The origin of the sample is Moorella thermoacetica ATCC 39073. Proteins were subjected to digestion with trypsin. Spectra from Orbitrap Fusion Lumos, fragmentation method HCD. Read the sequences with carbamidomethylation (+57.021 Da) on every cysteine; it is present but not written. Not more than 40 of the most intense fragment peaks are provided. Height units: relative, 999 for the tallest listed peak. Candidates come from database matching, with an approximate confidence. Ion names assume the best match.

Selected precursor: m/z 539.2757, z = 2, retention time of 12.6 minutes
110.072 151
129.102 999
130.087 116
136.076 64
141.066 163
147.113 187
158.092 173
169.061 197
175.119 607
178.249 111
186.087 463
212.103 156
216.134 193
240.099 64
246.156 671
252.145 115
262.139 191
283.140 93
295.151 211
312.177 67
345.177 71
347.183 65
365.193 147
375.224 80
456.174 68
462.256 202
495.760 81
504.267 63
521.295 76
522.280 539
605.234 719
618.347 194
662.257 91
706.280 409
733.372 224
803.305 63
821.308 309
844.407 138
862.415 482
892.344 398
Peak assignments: [(129.102, "y1-H2O"), (130.087, "y1-NH3"), (147.113, "y1"), (216.134, "b2"), (262.139, "y2"), (345.177, "b3"), (375.224, "y3"), (462.256, "y4"), (495.760, "y9^2"), (618.347, "y6"), (733.372, "y7"), (844.407, "y8-H2O"), (862.415, "y8")]
Sequences that fit:
  SKEN(+0.98)GVSLDK (confidence 0.99)
Intensity explained: 34%
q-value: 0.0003
From protein: Anthranilate synthase, component II (Moth_1341, Q2RIT5)
Protein positions: 195-204
Protein's organism: Moorella thermoacetica
Precursor neutral mass: 1076.537 Da
Order taken from the database: G5-V6